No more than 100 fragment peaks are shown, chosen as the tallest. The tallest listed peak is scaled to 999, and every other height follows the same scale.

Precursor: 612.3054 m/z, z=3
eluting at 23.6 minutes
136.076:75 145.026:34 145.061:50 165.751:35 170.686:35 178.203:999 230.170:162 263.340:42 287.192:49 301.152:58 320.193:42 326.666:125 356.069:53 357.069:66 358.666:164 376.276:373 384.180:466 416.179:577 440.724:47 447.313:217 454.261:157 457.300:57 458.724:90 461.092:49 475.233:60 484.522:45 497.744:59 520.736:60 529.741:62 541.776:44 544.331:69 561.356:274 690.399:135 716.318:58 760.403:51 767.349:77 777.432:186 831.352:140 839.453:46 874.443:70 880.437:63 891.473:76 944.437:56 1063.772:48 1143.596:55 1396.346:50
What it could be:
#1 [+229.1629]-SHM[+15.9949]DDLNSENAK[+229.1629] - almost certain
Chemical formula: C69[13C]8H125N19[15N]2O28S | Monoisotopic mass: 1833.8933 Da | Mass error: +0.6 ppm | Share of listed intensity explained: 53% | Protein's organism: Mus musculus | Residues whose order the peaks leave open: S1-H2
Explained peaks: y1+ (376.276) | y2+ (447.313) | y3+ (561.356) | y4+ (690.399) | y5+ (777.432) | y6+ (891.473) | b2+ (454.261) | b3++ (301.152) | b4+ (716.318) | b4++ (358.666) | b5+ (831.352) | b5++ (416.179) | b6+ (944.437) | b7++ (529.741) | y3-NH3+ (544.331) | y5-NH3+ (760.403) | y6-NH3+ (874.443) | b5-CH4SO+ (767.349) | b6-CH4SO+ (880.437) | b7-H2O++ (520.736) | cleaved tag (230.170)

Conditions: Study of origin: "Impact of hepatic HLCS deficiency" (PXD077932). organism=Mus musculus. The sample: run type: fraction series; material: liver; genotype: Hlcs floxed; time: 24 h fasted; tmt mix: eGFP-injected control and iCre-injected Hlcs liver knockout; fraction: 11. For digestion, trypsin was used. Acquired on Orbitrap Fusion Lumos with HCD.